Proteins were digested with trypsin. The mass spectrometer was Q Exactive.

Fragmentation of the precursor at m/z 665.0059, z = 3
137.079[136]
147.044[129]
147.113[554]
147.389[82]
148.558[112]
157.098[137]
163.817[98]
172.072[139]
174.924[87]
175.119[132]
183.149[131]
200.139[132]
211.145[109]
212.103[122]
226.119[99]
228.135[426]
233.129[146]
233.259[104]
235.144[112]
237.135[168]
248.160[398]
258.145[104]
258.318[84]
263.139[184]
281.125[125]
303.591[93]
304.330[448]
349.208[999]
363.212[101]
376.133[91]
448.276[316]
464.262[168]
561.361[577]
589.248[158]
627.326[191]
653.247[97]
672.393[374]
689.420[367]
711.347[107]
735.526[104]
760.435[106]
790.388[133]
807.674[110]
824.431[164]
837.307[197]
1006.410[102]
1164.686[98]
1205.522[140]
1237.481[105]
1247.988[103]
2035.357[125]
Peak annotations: 147.113 [y1 +K] | 248.160 [y2 +T] | 349.208 [y3 +T] | 448.276 [y4 +V] | 561.361 [y5 +L] | 689.420 [y6 +Q] | 228.135 [b2 +VQ] | 464.262 [b4 +VH] | 627.326 [b5 +Y] | 790.388 [b6 +Y] | 1205.522 [b10] | 672.393 [y6-NH3] | 200.139 [a2] | 172.072 [int. GN] | 237.135 [int. VH]
Putative peptide: VQVHYYEDGNVQLVTTK [very strong]
Modifications: none | Formula: C89H137N23O29 | Intensity explained: 53% | Cleavages seen: 11 of 16 | Observed mass: 1991.996 Da